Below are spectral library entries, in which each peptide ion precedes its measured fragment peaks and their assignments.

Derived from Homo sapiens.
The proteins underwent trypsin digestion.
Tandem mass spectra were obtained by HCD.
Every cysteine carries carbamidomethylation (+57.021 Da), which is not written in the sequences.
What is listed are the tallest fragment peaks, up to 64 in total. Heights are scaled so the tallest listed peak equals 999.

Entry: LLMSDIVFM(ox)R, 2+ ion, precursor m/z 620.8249
120.0810/84 [imm(F)] 129.1022/42 159.0914/57 169.1334/77 175.1188/98 [y1] 187.1439/124 191.0844/48 [int(MS-28)] 197.1285/59 199.1802/999 [a2] 201.1233/67
215.1388/135 217.1361/90 [int(LM-28)] 219.0792/54 [int(MS)] 227.1750/624 [b2] 245.1304/45 [int(LM)] 294.1805/39 310.2108/32 313.1926/36 316.0947/36 [int(MSD-18)] 316.1497/39 [int(SDI)]
322.1535/36 [y2] 334.1062/107 [int(MSD)] 348.1544/41 405.2233/104 [y3-64] 419.1947/53 447.1906/60 [int(LMSD)] 469.2222/177 [y3] 490.3019/156 504.2926/163 [y4-64] 544.3254/45
560.2728/43 [b5] 568.2913/258 [y4] 577.3696/38 617.3755/278 [y5-64] 640.3403/37 643.3907/57 680.4451/94 681.3707/246 [y5] 703.3970/87 704.4010/108
716.4713/47 732.4022/198 [y6-64] 756.4701/67 781.4970/84 796.4013/237 [y6] 816.4824/78 817.4856/122 818.4865/158 819.4341/630 [y7-64] 827.4817/123
865.4206/32 [y7-18] 883.4324/646 [y7] 894.5656/39 918.5283/46 919.5397/52 932.4609/32 940.5467/68 950.4749/999 [y8-64] 996.4571/49 [y8-18] 997.5508/95
1013.6070/51 1014.4711/723 [y8] 1063.5597/86 [y9-64] 1127.5538/78 [y9]
Estimated probability: 0.99

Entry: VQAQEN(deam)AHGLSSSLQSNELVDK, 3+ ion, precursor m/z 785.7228
101.0715/93 [imm(Q)] 110.0717/80 [imm(H)] 117.1027/255 120.0812/68 129.0661/99 129.1025/97 [y1-18] 136.0758/95 147.1129/96 [y1] 175.1191/76 185.1288/33
200.1395/72 [a2] 211.1080/234 [b2-17] 212.1034/40 228.1344/527 [b2] 239.1140/79 240.0982/177 257.1246/77 262.1395/145 [y2] 299.1712/98 [b3] 341.1458/35
361.2080/32 [y3] 474.2925/30 [y4] 607.3194/30 717.3770/36 [y6] 730.4193/32 747.0278/74 764.9807/63 774.3742/87 779.7581/74 780.0544/32
780.3749/82 787.4415/107 804.4118/217 [y7] 807.4097/115 [y15^2+] 842.9285/34 [y16^2+] 843.4310/115 865.4384/42 874.4734/83 900.4422/77 [y17^2+] 900.9455/141 [y17^2+ M+1]
915.4415/41 [y8-17] 919.8154/29 932.4662/116 [y8] 956.4550/69 [y18-17^2+] 964.9631/93 [y18^2+] 965.4678/121 [y18^2+ M+1] 965.5624/30 988.5197/145 1019.9892/72 [y19-18^2+] 1020.9844/137
1029.4952/81 1045.5524/30 [y9] 1046.5542/32 [y9 M+1] 1056.0062/107 [y20-17^2+] 1059.5547/135 1064.5135/662 [y20^2+] 1065.0144/999 [y20^2+ M+1] 1115.4949/30 1120.0265/72 [y21-17^2+] 1130.5880/72
1132.5858/35 [y10] 1219.6136/33 [y11] 1306.6471/99 [y12] 1476.7480/64 [y14]
Estimated probability: 0.99